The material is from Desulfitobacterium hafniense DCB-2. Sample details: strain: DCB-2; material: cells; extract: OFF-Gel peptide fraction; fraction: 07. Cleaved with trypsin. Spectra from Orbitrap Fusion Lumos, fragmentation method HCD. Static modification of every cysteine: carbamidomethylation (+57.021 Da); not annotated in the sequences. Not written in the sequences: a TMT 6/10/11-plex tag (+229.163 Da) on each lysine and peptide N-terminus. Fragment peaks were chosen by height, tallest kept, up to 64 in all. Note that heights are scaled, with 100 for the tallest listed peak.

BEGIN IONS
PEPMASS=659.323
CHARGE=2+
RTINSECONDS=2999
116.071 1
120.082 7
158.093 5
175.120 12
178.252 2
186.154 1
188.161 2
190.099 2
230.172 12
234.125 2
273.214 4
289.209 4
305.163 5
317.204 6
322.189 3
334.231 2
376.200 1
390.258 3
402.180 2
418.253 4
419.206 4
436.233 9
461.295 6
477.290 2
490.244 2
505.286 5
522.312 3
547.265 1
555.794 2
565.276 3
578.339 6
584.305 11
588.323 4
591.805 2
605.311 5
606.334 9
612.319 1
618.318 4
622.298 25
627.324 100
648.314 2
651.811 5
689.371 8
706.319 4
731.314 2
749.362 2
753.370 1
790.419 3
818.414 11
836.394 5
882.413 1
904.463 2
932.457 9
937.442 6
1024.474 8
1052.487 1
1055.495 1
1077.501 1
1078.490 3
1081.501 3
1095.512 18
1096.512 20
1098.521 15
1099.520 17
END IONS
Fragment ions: 120.082: imm(F); 158.093: y1-NH3; 175.120: y1; 230.172: intact tag; 289.209: a1; 305.163: y2-NH3; 317.204: b1; 322.189: y2; 390.258: a2; 418.253: b2; 419.206: y3-NH3; 436.233: y3; 477.290: a3; 505.286: b3; 547.265: y4-H2O; 565.276: y4; 578.339: a4; 588.323: b4-H2O; 606.334: b4; 627.324: precursor-CH4SO++; 648.314: y5-CH4SO; 689.371: b5-CH4SO; 749.362: y6-CH4SO; 753.370: b5; 818.414: b6-CH4SO; 836.394: y7-CH4SO; 882.413: b6; 932.457: b7-CH4SO; 937.442: y8-CH4SO
Possible sequences: {"STSTM[+15.9949]ENFR": "secure"}
Molecular formula: C51[13C]4H89N14[15N]O20S; Calculated mass: 1316.6234 Da; Explained intensity: 57%; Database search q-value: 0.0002; Source protein: DUF218 domain-containing protein (Dhaf_0376, B8G1S0); Residues the ladder does not order: none